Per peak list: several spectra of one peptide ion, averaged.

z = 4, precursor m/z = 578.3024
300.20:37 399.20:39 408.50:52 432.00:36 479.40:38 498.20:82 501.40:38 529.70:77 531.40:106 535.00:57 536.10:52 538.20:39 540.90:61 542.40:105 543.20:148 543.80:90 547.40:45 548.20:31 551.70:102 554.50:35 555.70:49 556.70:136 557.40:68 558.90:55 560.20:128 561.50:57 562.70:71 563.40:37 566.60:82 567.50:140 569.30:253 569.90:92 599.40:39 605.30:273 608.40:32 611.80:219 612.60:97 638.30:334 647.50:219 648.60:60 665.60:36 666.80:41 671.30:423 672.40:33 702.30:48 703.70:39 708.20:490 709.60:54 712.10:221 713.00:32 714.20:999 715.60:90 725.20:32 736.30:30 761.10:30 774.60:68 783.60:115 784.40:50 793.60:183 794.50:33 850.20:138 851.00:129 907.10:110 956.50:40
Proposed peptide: GIEVVINYEAPATHEVYLHR
Reliability: secure
Modified residues: none | Calculated monoisotopic mass: 2309.1804 Da | Bonds covered: 9 of 19 | Protein: ATP-dependent RNA helicase drs1 (drs1, Q09903) | Position in protein: 572-591
Identified fragments: 611.80 -> y10^2 | 647.50 -> y11^2 | 712.10 -> y12^2 | 793.60 -> y13^2 | 567.50 -> y14^3 | 907.10 -> y15^2 | 605.30 -> y15^3 | 956.50 -> y16^2 | 638.30 -> y16^3 | 671.30 -> y17^3 | 714.20 -> y18^3 | 300.20 -> b3 | 399.20 -> b4 | 498.20 -> b5 | 708.20 -> y18-H2O^3 or b7-NH3

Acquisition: The sample comes from Schizosaccharomyces pombe. These are CID spectra. MS2 resolution: low (0.5 m/z tolerance).